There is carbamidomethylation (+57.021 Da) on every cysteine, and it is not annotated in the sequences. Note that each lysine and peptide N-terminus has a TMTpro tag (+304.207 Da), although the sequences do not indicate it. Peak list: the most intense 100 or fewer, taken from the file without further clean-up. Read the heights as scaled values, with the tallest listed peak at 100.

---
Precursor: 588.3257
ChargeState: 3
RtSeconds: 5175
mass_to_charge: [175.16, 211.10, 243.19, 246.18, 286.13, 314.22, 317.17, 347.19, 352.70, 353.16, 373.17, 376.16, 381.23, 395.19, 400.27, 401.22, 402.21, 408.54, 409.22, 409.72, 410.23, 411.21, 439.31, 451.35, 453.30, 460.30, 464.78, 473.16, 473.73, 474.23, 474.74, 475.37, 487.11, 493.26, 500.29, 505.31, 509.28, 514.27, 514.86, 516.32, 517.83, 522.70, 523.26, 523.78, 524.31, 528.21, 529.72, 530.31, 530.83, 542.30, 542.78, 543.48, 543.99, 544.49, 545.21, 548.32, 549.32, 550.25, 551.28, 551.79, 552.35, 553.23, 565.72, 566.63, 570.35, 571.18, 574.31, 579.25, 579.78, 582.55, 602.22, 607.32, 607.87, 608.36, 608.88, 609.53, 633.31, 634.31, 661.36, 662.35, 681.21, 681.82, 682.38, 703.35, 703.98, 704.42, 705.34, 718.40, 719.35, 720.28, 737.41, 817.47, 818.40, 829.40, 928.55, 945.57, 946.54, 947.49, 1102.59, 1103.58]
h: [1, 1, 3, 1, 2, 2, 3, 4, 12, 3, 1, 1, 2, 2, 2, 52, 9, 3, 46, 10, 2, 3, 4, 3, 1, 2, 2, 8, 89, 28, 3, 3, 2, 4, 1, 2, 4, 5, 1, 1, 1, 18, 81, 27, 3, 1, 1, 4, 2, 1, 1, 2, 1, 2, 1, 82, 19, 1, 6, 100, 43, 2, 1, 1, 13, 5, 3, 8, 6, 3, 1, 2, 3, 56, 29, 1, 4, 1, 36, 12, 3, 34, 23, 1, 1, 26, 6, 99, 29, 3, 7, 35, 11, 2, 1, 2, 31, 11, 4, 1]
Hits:
#1 AEQAIEVGIFPER: firm
Chemical formula: C73[13C]7H128N18[15N]2O24
Monoisotopic mass: 1761.9586 Da
Explained intensity: 70%
Cleavages seen: 7 of 12
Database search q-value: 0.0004
Protein match: Phosphatidylinositol 4-kinase type 2-beta (PI4K2B, Q8TCG2)
Identified fragments: 286.13 y2-H2O, 352.70 b4(2+), 401.22 y3, 402.21 y3 13C, 409.22 y7(2+), 473.73 y8(2+) or b6(2+), 514.27 b7-H2O(2+), 523.26 b7(2+), 548.32 y4, 549.32 y4 13C, 551.79 b8(2+), 608.36 b9(2+), 633.31 b3, 634.31 b3 13C, 661.36 y5, 662.35 y5 13C, 681.82 b10(2+), 704.42 b4, 705.34 b4 13C, 718.40 y6, 719.35 y6 13C, 817.47 y7 or b5, 946.54 y8 or b6, 1102.59 b8, 1103.58 b8 13C

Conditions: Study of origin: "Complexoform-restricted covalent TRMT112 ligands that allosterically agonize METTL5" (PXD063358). Sampled organism(s): Homo sapiens. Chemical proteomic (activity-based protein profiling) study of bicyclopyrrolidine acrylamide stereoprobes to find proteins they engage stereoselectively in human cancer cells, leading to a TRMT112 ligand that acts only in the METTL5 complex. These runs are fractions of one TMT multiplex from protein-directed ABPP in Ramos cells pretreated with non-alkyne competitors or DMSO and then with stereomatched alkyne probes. Experimental condition: strain: Ramos; material: cells; extract: streptavidin enrichment of probe-labelled proteins (protein-directed ABPP); method: TMT multiplex, MS3, Orbitrap; multiplexed conditions: DMSO or competitors FWG-1A, FWG-1B, FWG-2A, FWG-2B (50 µM, 3 h) followed by alkyne probes FWG-3A, FWG-3B, FWG-4A, FWG-4B (10 µM, 1 h); fraction: 05. The peptides result from digestion with trypsin. Fragmentation technique: CID. Fragment m/z values are accurate only to about 0.5.